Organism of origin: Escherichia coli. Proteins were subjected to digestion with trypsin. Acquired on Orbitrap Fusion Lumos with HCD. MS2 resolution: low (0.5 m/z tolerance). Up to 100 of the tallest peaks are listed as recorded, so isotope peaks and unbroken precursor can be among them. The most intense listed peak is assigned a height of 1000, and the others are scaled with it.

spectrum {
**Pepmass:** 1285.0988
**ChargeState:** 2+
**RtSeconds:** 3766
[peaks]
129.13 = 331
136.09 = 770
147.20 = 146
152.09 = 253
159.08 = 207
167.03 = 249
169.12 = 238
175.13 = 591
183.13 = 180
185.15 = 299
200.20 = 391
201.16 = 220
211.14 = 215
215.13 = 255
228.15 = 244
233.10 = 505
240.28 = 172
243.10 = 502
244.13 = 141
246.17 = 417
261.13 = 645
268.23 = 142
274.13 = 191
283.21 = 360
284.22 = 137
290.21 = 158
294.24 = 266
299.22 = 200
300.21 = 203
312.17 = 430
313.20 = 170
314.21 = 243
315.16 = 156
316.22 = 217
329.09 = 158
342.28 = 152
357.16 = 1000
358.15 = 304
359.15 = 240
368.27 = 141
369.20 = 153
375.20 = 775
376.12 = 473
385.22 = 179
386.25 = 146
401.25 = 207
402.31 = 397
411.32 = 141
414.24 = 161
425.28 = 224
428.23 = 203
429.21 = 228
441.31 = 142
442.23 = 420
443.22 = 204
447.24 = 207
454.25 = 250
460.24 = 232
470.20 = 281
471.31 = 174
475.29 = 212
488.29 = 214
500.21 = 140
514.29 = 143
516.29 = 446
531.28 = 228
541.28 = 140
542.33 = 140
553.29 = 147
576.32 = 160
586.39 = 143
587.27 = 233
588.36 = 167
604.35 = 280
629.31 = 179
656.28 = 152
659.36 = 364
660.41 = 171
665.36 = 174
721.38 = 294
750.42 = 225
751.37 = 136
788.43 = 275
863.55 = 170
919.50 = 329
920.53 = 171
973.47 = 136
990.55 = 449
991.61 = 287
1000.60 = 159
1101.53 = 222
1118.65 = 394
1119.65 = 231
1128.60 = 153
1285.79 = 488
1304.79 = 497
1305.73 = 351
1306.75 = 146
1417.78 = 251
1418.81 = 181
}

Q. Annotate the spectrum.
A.
175.13 → y1 +R
274.13 → y2 +V
402.31 → y3 +K
659.36 → y5 +QE
788.43 → y6 +E
919.50 → y7 +M
990.55 → y8 +A
1118.65 → y9 +Q
1304.79 → y10 +W
1417.78 → y11 +L
261.13 → b2 +EM
375.20 → b3 +N
488.29 → b4 +I
514.29 → y4-NH3
973.47 → y8-NH3
1101.53 → y9-NH3
243.10 → b2-H2O
357.16 → b3-H2O
470.20 → b4-H2O
541.28 → b5-H2O
656.28 → b6-H2O
233.10 → a2
460.24 → a4
531.28 → y4 or a5
136.09 → Y immonium
159.08 → W immonium
358.15 → b3-H2O isotope
660.41 → y5 isotope
920.53 → y7 isotope
991.61 → y8 isotope
1119.65 → y9 isotope
1305.73 → y10 isotope
1418.81 → y11 isotope

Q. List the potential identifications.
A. EMNIADYDAELWQAMEQEKVR
Probability correct: 0.90
Not ruled out: none in contention

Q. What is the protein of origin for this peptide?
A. Serine hydroxymethyltransferase (glyA, Q8XA55), residues 5 to 25.

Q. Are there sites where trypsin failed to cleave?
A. The number of missed sites is 1: after K19.